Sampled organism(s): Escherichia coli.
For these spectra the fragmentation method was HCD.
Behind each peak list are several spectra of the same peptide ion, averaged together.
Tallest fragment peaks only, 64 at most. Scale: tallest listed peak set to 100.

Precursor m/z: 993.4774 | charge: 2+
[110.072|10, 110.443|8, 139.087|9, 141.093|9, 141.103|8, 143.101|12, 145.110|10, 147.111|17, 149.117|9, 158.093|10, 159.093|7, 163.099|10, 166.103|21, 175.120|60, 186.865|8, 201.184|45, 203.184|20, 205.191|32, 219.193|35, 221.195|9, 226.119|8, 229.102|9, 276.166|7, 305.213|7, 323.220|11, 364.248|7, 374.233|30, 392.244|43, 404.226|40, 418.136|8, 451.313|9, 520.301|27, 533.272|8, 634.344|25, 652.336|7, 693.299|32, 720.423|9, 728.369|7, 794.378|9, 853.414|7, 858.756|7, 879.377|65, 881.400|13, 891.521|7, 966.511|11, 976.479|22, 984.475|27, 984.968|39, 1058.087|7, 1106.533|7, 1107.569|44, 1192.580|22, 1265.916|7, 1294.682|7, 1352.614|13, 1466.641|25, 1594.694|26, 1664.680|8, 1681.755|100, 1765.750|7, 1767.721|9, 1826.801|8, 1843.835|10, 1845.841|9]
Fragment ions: 175.120 = y1, 276.166 = y2, 404.226 = y3, 533.272 = y4, 693.299 = y5, 879.377 = y6, 1192.580 = y9, 1352.614 = y10, 1466.641 = y11, 1594.694 = y12, 392.244 = b1, 520.301 = b2, 634.344 = b3, 794.378 = b4, 881.400 = b5, 1107.569 = b7, 158.093 = y1-NH3, 976.479 = b6-H2O, 364.248 = a1, 853.414 = a5, 984.475 = parent-H2O^2, 984.968 = parent-NH3^2, 418.136 = C(+57.02)EQ internal, 159.093 = imm W, 305.213 = whole tag
Putative IDs:
- (+304.21)-SQNC(+57.02)SLIWC(+57.02)EQTR (0.99)
Molecular formula: C75[13C]7H132N25[15N]O27S2 | Theoretical neutral mass: 1984.9402 Da | Share of listed intensity explained: 51% | Cleavages seen: 11 of 12 | Source protein: Hydroxyacylglutathione hydrolase GloC (gloC, P75849) | Residues: 12-24 | Organism: Escherichia coli | Residues whose order the peaks leave open: none